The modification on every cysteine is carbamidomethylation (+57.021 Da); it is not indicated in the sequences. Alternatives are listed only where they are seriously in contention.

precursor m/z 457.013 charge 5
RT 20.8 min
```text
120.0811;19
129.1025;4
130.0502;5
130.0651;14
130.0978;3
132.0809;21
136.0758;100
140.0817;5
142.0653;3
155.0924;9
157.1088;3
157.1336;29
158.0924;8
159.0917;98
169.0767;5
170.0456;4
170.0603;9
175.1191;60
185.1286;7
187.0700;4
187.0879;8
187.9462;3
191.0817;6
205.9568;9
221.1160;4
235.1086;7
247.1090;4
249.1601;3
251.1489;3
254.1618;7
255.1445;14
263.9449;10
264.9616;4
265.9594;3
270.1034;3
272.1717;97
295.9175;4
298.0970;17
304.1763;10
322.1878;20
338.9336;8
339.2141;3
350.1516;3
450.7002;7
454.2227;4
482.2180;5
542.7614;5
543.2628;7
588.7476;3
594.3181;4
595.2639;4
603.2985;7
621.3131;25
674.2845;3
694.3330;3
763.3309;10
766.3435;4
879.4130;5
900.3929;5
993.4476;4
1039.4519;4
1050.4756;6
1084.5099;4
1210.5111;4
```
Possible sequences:
1. AIHCPRPHDFENGEYWPR (almost certain, 99%)
Modifications: only the fixed ones
Formula: C102H141N31O28S
Calculated monoisotopic mass: 2280.0283 Da
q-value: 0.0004
Taxon: Homo sapiens
Fragment assignments:
120.0811,Imm-F
136.0758,Imm-Y
157.1088,y1-H2O
157.1336,a2
158.0924,y1-NH3
159.0917,Imm-W
175.1191,y1
185.1286,b2
187.0700,int. GE
221.1160,y3-NH3++
251.1489,int. IH
254.1618,y2-H2O
255.1445,y2-NH3
270.1034,int. HC-CO
272.1717,y2
298.0970,int. HC
304.1763,b3-H2O
322.1878,b3
350.1516,int. YW
454.2227,a4
482.2180,b4
542.7614,b9++
603.2985,int. PRPHD
621.3131,y4
766.3435,b13++
1084.5099,b9

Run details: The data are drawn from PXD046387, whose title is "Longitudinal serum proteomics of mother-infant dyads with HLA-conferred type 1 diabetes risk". Sample: Homo sapiens. Serum proteomes were profiled longitudinally in mother-infant dyads with HLA-conferred type 1 diabetes susceptibility, where infants were weaned to extensively hydrolyzed or regular infant formula. Maternal samples were taken in pregnancy, at delivery and postpartum, and infant samples from cord blood onward, to study feeding effects, dyad correlations and perinatal and age-related changes. Sample details: material: serum; clinical group: HLA-conferred type 1 diabetes risk; time: time of delivery. Proteins were cut into peptides with trypsin. Instrument and fragmentation method: Q Exactive HF, HCD.